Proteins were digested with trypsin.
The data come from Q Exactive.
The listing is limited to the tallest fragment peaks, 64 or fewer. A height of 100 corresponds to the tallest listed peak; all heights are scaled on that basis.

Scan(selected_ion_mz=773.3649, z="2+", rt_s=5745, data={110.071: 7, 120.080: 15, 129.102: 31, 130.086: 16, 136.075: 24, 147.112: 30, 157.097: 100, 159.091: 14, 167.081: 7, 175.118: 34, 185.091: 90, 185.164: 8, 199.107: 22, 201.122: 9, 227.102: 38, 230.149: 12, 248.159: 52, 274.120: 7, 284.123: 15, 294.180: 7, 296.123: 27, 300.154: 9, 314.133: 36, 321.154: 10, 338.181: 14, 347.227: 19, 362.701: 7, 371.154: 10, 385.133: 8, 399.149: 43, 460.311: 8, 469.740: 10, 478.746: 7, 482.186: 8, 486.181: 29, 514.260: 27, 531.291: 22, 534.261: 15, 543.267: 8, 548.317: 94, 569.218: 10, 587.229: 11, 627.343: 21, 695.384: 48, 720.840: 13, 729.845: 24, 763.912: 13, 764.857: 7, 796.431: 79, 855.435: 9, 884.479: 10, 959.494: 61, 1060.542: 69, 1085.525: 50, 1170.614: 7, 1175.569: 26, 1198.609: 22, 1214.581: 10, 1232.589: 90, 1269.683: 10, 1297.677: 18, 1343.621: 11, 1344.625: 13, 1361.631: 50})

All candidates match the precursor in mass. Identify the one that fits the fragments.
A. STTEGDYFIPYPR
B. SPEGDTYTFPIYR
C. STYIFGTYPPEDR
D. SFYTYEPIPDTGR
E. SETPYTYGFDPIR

B, peptide SPEGDTYTFPIYR. b and y ions matched to peaks: 2 for A, 16 for B, 2 for C, 2 for D and 2 for E.

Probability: 99%
Fragment assignments:
120.08 → F immonium
136.08 → Y immonium
157.10 → a(2)
167.08 → b(2)-18
175.12 → y(1)
185.09 → b(2)
199.11 → int. PE-28
227.10 → int. PE
284.12 → int. PEG
296.12 → b(3)-18
314.13 → b(3)
321.15 → y(2)-17
338.18 → y(2)
371.15 → b(4)
399.15 → int. PEGD
486.18 → b(5)
531.29 → y(4)-17
548.32 → y(4)
569.22 → b(6)-18
587.23 → b(6)
695.38 → y(5)
720.84 → y(12)-18^2
729.85 → y(12)^2
796.43 → y(6)
959.49 → y(7)
1060.54 → y(8)
1175.57 → y(9)
1214.58 → y(10)-18
1232.59 → y(10)
1343.62 → y(11)-18
1344.63 → y(11)-18 M+1
1361.63 → y(11)